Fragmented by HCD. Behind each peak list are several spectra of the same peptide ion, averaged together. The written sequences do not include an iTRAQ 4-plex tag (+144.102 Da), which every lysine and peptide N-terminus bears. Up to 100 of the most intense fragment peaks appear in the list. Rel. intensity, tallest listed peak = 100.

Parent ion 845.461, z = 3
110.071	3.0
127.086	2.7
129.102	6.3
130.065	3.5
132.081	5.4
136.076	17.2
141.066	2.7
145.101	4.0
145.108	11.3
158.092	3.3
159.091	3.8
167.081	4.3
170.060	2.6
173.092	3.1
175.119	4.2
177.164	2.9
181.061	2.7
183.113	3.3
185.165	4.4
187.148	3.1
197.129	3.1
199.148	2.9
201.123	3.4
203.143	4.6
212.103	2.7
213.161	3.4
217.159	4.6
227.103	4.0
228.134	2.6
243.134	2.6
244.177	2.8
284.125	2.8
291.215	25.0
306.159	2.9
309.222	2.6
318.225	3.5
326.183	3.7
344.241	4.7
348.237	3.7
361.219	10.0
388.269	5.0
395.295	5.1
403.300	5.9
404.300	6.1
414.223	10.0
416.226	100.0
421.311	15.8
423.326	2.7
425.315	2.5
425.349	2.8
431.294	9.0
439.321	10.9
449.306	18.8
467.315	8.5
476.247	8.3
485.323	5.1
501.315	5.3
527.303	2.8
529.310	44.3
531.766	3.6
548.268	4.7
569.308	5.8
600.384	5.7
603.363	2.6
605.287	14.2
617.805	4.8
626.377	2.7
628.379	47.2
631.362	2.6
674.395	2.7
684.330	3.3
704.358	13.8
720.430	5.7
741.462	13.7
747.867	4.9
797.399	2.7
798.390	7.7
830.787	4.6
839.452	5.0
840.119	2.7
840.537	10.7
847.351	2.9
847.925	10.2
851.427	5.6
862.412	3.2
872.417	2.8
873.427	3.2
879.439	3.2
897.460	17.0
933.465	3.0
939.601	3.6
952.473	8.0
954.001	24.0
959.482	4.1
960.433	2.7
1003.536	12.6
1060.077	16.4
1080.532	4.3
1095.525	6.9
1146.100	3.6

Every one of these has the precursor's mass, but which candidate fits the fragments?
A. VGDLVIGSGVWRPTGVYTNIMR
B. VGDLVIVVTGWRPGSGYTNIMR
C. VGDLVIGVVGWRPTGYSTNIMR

B

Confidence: 0.99
Annotation:
  175.12 y1
  306.16 y2
  797.40 y6
  1095.53 y10
  548.27 y10^2+
  747.87 y13^2+
  798.39 y14^2+
  847.93 y15^2+
  897.46 y16^2+
  954.00 y17^2+
  1003.54 y18^2+
  1060.08 y19^2+
  1146.10 y21^2+
  244.18 b1
  416.23 b3
  529.31 b4
  628.38 b5
  741.46 b6
  840.54 b7
  939.60 b8
  720.43 b12^2+
  158.09 y1-NH3
  617.81 y11-NH3^2+
  501.32 a4
  600.38 a5
  839.45 precursor-H2O^3+
  183.11 internal VT-H2O
  185.17 internal LV-CO
  199.15 internal VV
  201.12 internal VT
  213.16 internal LV
  228.13 internal NI
  425.32 internal LVIV
  136.08 imm Y
  159.09 imm W
  145.11 tag ion